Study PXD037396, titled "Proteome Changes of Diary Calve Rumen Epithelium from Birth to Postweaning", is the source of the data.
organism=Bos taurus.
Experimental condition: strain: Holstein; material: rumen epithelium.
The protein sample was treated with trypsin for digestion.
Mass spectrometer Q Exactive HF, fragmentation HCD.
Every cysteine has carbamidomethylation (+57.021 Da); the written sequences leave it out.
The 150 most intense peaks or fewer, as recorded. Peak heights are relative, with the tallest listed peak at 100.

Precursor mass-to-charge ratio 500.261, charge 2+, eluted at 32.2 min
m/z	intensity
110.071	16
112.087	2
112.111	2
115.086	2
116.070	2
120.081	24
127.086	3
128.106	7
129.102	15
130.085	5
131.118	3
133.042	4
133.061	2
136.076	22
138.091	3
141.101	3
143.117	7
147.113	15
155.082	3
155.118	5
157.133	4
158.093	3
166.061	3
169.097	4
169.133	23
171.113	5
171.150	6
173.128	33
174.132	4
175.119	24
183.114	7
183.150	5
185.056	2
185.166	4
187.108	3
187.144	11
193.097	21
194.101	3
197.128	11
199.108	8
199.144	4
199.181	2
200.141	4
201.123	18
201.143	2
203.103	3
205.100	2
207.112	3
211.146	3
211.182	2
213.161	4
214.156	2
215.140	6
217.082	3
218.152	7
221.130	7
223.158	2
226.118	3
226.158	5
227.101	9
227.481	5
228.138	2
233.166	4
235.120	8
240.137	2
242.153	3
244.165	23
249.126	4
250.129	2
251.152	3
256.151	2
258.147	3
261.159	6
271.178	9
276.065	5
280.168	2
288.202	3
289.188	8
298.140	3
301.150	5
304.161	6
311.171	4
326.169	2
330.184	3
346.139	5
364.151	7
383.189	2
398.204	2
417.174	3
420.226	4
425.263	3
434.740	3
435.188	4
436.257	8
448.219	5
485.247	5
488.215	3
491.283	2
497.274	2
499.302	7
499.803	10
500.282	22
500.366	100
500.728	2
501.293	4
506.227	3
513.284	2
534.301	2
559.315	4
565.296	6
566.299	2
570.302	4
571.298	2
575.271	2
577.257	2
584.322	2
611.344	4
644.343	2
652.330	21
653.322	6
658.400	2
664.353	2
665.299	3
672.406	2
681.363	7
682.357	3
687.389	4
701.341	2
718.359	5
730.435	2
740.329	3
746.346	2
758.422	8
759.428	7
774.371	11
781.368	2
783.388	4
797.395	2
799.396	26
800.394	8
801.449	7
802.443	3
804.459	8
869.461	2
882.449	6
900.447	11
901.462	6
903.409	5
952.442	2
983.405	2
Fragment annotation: a2 = 173.128, y7 = 799.396, immonium F = 120.081, y6 = 652.330, b2 = 201.123, y1 = 147.113, y1-H2O = 129.102, y8 = 900.447, y3-H2O = 271.178, y7 13C = 800.394, y4 = 436.257, y3 = 289.188, y2 = 218.152, internal FSE = 364.151, b2-H2O = 183.114, y8-H2O = 882.449, y5 = 565.296, y1-NH3 = 130.085, internal FSE-H2O = 346.139, a2 13C = 174.132, y2-H2O = 200.141, internal SEFA = 435.188, b3-H2O = 330.184, y5 13C = 566.299
Candidates:
1. VTFSEFAAK - 99%
Modified residues: none
Chemical formula: C47H70N10O14
Monoisotopic mass: 998.5073 Da
Explained intensity: 27%
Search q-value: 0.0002
Protein: Transcription elongation regulator 1 (TCERG1, A0A3Q1NC33)
Position in protein: 764-772
Protein's organism: Bos taurus
Measured neutral mass: 998.507 Da
Stretches of unproven order: none